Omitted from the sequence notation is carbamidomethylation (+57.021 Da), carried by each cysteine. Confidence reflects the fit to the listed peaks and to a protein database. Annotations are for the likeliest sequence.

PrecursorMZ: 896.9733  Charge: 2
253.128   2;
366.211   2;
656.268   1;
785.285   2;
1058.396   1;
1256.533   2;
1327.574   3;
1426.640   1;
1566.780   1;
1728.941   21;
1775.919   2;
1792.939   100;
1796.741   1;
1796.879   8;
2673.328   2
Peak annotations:
y5: 656.268
y13: 1566.780
prec: 1792.939
Possible sequences:
1. LIVNLM[+15.9949]RPLAYCDAK (prob. 60%)
Neutral mass: 1791.932 Da

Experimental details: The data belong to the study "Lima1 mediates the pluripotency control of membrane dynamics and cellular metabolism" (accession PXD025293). The sample analysed here came from Mus musculus. Experimental condition: treatment: proximity-dependent biotinylation of Lima1 interactors; extract: anti-biotin antibody enrichment of biotinylated peptides. For digestion, trypsin was used. The spectra were recorded on timsTOF Pro. These are deconvoluted peaks, so an ion of higher charge, the precursor included, can appear at its 1+ m/z.